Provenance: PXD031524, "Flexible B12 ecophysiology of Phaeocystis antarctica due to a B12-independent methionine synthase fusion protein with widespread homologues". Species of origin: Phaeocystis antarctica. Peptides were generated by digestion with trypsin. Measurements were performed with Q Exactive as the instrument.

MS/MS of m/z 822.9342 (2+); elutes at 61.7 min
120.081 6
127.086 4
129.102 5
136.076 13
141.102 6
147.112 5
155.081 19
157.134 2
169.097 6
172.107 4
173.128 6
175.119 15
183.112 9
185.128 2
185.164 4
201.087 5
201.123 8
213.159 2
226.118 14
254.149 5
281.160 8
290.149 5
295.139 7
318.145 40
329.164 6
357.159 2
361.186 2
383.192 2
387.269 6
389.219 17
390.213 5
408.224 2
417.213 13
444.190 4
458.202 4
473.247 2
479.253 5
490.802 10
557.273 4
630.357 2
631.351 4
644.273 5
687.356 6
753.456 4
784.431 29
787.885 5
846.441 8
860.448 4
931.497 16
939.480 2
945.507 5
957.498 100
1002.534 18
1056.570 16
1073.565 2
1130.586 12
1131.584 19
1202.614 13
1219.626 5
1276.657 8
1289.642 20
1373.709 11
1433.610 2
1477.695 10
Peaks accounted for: 175.119 [y1 +R]; 387.269 [y3 +VL]; 630.357 [y5 +QD]; 860.448 [y7 +TE]; 957.498 [y8 +P]; 479.253 [y8^2]; 1056.570 [y9 +V]; 1219.626 [y10 +Y]; 1276.657 [y11 +G]; 1373.709 [y12 +P]; 687.356 [y12^2]; 201.123 [b2 +IS]; 939.480 [y8-H2O]; 1202.614 [y10-NH3]; 183.112 [b2-H2O]; 254.149 [b3-H2O]; 408.224 [b5-H2O]; 173.128 [a2]; 226.118 [internal APG]; 318.145 [internal PGY]; 417.213 [internal PGYV]; 136.076 [immonium Y]
Ranked matches:
1) ISAPGYVPTEQDVLR (high)
Formula: C73H117N19O24
Calculated monoisotopic mass: 1643.8519 Da
Precursor mass error: +1.2 ppm
Matched intensity: 49%
Species: Phaeocystis antarctica
Neutral mass: 1643.854 Da